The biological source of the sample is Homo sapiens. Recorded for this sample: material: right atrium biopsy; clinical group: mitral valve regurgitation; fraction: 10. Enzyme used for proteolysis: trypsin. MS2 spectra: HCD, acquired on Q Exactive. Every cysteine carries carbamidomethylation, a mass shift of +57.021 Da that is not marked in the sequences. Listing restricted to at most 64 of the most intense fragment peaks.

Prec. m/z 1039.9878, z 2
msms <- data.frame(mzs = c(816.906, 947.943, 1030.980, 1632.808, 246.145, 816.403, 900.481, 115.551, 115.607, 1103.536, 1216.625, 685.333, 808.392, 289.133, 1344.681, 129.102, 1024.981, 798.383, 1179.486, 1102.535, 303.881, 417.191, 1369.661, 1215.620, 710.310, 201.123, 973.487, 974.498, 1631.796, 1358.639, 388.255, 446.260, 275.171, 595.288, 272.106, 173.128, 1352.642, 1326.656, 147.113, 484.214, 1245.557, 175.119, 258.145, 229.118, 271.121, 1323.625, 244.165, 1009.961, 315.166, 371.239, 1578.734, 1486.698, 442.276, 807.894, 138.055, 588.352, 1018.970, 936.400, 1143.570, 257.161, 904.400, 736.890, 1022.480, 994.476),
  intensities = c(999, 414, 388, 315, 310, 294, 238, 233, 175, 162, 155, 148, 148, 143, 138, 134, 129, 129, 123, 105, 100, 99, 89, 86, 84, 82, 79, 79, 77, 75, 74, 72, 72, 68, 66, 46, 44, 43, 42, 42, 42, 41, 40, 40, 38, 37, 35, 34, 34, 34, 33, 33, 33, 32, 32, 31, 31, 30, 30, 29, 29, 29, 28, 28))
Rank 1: SPGAGNPEPEQDCAARAPVR, 0.90
Modifications: only the fixed ones
Molecular formula: C84H135N29O31S
Monoisotopic mass: 2077.9599 Da
Precursor mass error: +0.5 ppm
Share of listed intensity explained: 27%
Bond coverage: 8 of 19
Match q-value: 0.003
Source protein: Myosin light chain kinase 3 (MYLK3, Q32MK0)
Position in protein: 450-469
Species: Homo sapiens
Precursor neutral mass: 2077.961 Da
Fragment ions: 175.119 [y1] | 257.161 [y2-NH3] | 371.239 [y3] | 442.276 [y4] | 484.214 [b6] | 685.333 [y12^2] | 710.310 [b8] | 798.383 [y14^2] | 900.481 [y8] | 936.400 [b10] | 947.943 [y18^2] | 1030.980 [precursor-H2O^2] | 1143.570 [y10] | 1179.486 [b12] | 1352.642 [y12-NH3] | 1369.661 [y12] | 1578.734 [y14-NH3]